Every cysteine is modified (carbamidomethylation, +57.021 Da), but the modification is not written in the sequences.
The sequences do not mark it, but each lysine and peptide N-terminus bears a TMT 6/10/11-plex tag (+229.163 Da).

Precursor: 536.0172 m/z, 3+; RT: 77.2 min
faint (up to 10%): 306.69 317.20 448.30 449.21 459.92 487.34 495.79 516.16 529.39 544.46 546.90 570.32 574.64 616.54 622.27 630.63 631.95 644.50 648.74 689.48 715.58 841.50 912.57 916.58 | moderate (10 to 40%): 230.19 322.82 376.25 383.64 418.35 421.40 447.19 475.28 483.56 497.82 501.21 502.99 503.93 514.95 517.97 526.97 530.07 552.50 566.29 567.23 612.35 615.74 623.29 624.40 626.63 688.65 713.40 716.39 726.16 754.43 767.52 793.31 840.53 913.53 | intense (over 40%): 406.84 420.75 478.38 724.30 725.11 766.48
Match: GKPVPGHVK
Match probability: 95%
Lower-ranked matches: none
PTMs: only the fixed ones | Chemical formula: C66[13C]12H131N16[15N]3O16 | Explained intensity: 30% | Bond coverage: 5 of 8 | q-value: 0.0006 | Neutral mass: 1605.030 Da
Assigned peaks: 306.69 is y3(2+), 322.82 is b2(2+), 376.25 is y1, 383.64 is y5(2+), 420.75 is b4(2+), 475.28 is y2, 497.82 is b6(2+), 530.07 is p-18(3+), 566.29 is b7(2+), 612.35 is y3, 615.74 is b8(2+), 644.50 is b2, 713.40 is a3, 766.48 is y5, 767.52 is y5+i, 840.53 is b4, 841.50 is b4+i

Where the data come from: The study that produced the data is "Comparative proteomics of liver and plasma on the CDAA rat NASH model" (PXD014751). This sample is of Rattus norvegicus origin. Sample conditions: strain: Han Wistar (RjHan:WI); time: 12 weeks on diet; diet: CDAA and CSAA animals mixed in one TMT plex. Proteins were subjected to digestion with trypsin. The mass spectrometer used was Orbitrap Fusion Lumos, with CID as the fragmentation method. Fragment tolerance: 0.5 m/z.